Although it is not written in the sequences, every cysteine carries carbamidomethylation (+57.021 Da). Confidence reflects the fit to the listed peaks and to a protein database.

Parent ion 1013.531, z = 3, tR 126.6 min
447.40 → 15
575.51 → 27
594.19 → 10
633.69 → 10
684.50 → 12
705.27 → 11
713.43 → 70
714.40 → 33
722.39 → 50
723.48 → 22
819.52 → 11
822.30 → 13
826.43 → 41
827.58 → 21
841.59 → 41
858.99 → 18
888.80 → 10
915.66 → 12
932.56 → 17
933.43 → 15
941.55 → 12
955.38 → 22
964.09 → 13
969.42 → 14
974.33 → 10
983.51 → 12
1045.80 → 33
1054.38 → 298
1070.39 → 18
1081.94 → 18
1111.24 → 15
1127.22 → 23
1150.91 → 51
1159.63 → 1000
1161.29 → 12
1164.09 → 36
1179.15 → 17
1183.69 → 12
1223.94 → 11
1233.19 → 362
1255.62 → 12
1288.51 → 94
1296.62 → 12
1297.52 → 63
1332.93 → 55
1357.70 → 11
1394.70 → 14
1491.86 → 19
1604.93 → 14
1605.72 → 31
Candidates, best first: {"DFLAQFPIPTNLPSNKWQDIPVTFLH": "90%"}
Modified residues: none
Elemental formula: C145H212N34O38
Calculated mass: 3037.5702 Da
Intensity explained: 27%
Bond coverage: 7 of 25
Source protein: Protein sds23/moc1 (sds23, Q09826)
Residues: 26-51
Neutral mass: 3037.571 Da
Order taken from the database: D1-Q5, P7-I8, P9-T10, N11-L12, P13-D19, P21-H26
Marked peaks: 575.51 is b5, 713.43 is y6, 714.40 is y6 isotope, 722.39 is b6, 723.48 is b6 isotope, 826.43 is y7, 827.58 is y7 isotope, 841.59 is y14^2+, 955.38 is y16^2+, 1054.38 is y18^2+, 1164.09 is b20^2+, 1288.51 is y22-NH3^2+

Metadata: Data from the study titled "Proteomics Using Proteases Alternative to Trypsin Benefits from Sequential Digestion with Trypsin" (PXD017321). The specimen is from Schizosaccharomyces pombe OY26. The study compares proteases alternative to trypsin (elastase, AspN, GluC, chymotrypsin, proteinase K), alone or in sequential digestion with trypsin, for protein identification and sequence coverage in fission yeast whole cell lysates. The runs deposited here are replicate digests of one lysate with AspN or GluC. Proteolytic enzyme: Asp-N. Setup: LTQ Orbitrap Elite, CID. The fragment scans are low resolution (about ±0.5 m/z).